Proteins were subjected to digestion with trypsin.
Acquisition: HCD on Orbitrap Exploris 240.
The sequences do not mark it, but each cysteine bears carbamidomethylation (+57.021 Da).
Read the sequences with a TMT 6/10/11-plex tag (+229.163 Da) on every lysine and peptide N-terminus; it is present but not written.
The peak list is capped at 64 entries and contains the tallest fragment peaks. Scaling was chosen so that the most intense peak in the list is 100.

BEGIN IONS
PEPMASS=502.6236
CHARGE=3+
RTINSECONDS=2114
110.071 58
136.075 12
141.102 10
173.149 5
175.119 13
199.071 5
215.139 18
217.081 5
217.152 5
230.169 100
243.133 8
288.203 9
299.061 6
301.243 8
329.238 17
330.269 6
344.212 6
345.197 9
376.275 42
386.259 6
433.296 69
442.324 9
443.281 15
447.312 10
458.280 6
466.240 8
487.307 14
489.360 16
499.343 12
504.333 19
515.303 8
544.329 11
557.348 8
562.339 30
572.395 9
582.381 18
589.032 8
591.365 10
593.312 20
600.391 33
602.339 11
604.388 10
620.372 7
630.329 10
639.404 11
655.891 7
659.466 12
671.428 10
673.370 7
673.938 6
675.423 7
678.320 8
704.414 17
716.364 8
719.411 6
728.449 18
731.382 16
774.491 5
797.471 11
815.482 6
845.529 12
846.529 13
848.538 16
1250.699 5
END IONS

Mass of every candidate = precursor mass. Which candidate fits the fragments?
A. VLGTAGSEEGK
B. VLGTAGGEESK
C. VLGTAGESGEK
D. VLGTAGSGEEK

A

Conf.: 99%
Fragment matches: 217.152 [y2++] | 230.169 [tag ion] | 301.243 [a1] | 329.238 [b1] | 376.275 [y1] | 433.296 [y2] | 442.324 [b2] | 499.343 [b3] | 544.329 [y3-H2O] | 562.339 [y3] | 572.395 [a4] | 582.381 [b4-H2O] | 600.391 [b4] | 671.428 [b5] | 673.370 [y4-H2O] | 728.449 [b6] | 797.471 [b7-H2O] | 815.482 [b7]